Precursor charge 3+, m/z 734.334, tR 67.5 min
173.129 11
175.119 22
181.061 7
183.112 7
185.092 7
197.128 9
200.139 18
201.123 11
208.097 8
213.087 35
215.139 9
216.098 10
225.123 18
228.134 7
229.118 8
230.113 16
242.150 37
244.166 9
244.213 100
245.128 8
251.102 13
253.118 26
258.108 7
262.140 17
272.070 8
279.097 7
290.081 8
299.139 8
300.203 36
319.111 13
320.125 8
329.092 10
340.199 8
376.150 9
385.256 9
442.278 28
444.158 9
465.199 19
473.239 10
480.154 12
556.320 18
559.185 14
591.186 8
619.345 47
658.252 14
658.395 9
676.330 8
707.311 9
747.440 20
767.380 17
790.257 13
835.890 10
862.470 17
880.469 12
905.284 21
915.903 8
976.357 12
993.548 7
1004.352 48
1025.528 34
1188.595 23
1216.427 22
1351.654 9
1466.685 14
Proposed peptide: LQEC[Carbamidomethyl]GFDYYYDKPFLDK
Assignment confidence: 99%
Intensity explained: 28% | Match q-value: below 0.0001 | Species: Entamoeba histolytica | Order not fixed by the main ion series: L1-Q2, G5-F6, P13-L15, D16-K17
What each peak is:
262.14 y2
619.35 y5
747.44 y6
862.47 y7
1025.53 y8
1188.60 y9
1351.65 y10
676.33 y10^2+
1466.69 y11
835.89 y13^2+
915.90 y14^2+
242.15 b2
225.12 b2-NH3
320.13 int GFD
473.24 int PFLD
480.15 int C[Carbamidomethyl]GFD
Further peaks fit a co-eluting peptide: RGINPDNIIGTM[Oxidation]DEPGIFPK/3 at m/z 734.04, with y2 244.17, y6 658.40, b7 767.38, b8 880.47, b9 993.55

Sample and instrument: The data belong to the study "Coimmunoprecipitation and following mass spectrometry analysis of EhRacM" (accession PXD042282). Taxonomy: Entamoeba histolytica HM-1:IMSS. The sample: strain: HM-1:IMSS; material: trophozoites; genotype: empty vector (pEhEx-HA mock); treatment: DSP crosslinking; medium: BIS medium; extract: anti-HA co-immunoprecipitation eluate. Protease used: trypsin. Acquisition was done on Orbitrap Fusion Lumos.